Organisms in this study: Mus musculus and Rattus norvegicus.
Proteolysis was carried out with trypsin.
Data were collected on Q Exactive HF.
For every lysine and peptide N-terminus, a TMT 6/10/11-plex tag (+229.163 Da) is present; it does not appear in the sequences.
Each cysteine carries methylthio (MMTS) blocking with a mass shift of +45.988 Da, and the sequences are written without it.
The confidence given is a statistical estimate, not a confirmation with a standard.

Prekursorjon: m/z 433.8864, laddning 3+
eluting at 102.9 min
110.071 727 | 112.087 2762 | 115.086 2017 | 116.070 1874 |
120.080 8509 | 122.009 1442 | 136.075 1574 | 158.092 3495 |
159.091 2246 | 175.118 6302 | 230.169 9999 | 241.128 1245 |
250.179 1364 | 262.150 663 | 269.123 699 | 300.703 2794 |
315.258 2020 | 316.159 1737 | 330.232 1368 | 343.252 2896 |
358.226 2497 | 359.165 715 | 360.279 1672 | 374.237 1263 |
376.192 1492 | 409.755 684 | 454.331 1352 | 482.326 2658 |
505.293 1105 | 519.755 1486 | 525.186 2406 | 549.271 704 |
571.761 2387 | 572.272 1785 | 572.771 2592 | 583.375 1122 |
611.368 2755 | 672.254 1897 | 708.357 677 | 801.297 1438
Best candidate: IREFCNSR
Probability correct: 99%
Modifications: only the fixed ones
Mass error: -4.1 ppm
Matched intensity: 60%
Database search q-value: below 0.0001
Observed mass: 1298.637 Da
Order taken from the database: none
Peak assignments:
112.09 imm. R-NH3
120.08 imm. F
158.09 y1-NH3
175.12 y1
230.17 whole tag
250.18 b2++
262.15 y2
315.26 a1
343.25 b1
359.17 y3-NH3
376.19 y3
482.33 b2-NH3
519.76 b6++
525.19 y4
611.37 b3-NH3
672.25 y5
801.30 y6